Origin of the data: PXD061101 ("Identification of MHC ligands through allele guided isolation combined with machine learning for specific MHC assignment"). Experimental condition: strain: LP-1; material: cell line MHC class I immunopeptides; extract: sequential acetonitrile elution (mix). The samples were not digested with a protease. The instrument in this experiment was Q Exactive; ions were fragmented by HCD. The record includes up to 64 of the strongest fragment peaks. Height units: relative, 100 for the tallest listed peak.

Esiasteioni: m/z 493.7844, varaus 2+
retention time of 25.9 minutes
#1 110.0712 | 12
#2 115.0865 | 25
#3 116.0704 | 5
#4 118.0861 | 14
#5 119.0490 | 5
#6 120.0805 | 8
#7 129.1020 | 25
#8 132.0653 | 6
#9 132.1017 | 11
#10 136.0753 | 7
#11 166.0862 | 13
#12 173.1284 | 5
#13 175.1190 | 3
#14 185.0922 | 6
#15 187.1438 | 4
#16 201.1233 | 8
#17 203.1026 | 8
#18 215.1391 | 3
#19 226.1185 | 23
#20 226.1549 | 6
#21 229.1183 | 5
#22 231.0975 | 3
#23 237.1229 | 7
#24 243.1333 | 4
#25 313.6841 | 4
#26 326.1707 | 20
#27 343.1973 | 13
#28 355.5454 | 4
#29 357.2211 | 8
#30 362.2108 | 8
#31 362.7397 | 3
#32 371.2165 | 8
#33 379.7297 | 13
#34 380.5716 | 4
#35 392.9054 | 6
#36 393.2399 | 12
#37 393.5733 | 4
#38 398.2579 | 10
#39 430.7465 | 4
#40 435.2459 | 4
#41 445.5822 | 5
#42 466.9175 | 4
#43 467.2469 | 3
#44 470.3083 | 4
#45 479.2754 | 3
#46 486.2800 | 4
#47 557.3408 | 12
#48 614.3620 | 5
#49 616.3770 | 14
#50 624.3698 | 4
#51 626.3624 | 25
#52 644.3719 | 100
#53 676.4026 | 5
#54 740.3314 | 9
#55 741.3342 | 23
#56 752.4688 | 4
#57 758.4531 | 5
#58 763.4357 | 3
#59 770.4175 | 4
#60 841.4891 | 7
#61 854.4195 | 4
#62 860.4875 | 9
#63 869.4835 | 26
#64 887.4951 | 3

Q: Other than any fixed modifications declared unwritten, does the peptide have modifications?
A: No modifications to list.

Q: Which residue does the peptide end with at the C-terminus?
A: It is valine (V).

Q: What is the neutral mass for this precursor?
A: First m/z − 1.00728, then × 2: 985.554 Da.

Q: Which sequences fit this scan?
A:
1) VTRISSPQV (confidence 99%)

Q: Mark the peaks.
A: {"118.0861": "y1", "173.1284": "a2", "185.0922": "internal SP", "201.1233": "b2", "226.1185": "internal PQ", "229.1183": "y2-NH3", "313.6841": "b6-H2O^2+", "326.1707": "y3-NH3", "343.1973": "y3", "357.2211": "b3", "362.2108": "b7-H2O^2+", "371.2165": "b7^2+", "435.2459": "b8^2+", "470.3083": "b4", "557.3408": "b5", "616.3770": "a6", "626.3624": "b6-H2O", "644.3719": "b6", "841.4891": "a8", "869.4835": "b8", "887.4951": "y8"}

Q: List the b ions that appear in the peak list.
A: b2, b3, b4, b5, b6, b7 and b8.